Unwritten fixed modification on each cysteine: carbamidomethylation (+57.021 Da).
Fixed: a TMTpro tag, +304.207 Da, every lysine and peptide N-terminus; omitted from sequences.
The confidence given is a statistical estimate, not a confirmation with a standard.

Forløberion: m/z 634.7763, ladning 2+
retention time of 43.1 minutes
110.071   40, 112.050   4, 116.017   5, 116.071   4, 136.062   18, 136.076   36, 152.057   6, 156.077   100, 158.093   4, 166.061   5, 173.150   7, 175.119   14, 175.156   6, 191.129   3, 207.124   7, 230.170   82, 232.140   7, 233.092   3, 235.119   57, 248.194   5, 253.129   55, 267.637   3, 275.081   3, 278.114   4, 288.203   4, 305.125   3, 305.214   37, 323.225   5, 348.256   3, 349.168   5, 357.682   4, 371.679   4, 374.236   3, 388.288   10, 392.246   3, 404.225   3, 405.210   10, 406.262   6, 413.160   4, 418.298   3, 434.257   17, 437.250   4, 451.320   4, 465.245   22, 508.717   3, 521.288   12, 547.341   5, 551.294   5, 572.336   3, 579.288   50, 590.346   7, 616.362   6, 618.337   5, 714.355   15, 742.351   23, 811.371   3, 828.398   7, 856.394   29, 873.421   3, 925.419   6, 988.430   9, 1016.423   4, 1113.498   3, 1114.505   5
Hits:
#1 CNYNCPH [confident, 99%]
Calculated mass: 1267.5399 Da | Matched intensity: 61% | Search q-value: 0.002 | Taxon: Homo sapiens | Neutral mass: 1267.538 Da | Specificity: one end was not made by the enzyme | Order not fixed by the main ion series: none
Annotated peaks: 110.071 = immonium H, 136.076 = immonium Y, 156.077 = y1, 235.119 = y2-H2O, 253.129 = y2, 275.081 = int. NC, 278.114 = int. NY, 305.214 = intact tag, 413.160 = y3, 437.250 = a1, 465.245 = b1, 551.294 = a2, 579.288 = b2, 714.355 = a3, 742.351 = b3, 828.398 = a4, 856.394 = b4, 988.430 = a5, 1016.423 = b5

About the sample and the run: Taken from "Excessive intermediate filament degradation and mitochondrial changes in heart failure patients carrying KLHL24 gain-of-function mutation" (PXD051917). The sample derives from Homo sapiens. The peptides come from proteins digested with trypsin. The instrument in this experiment was Orbitrap Exploris 480; ions were fragmented by HCD.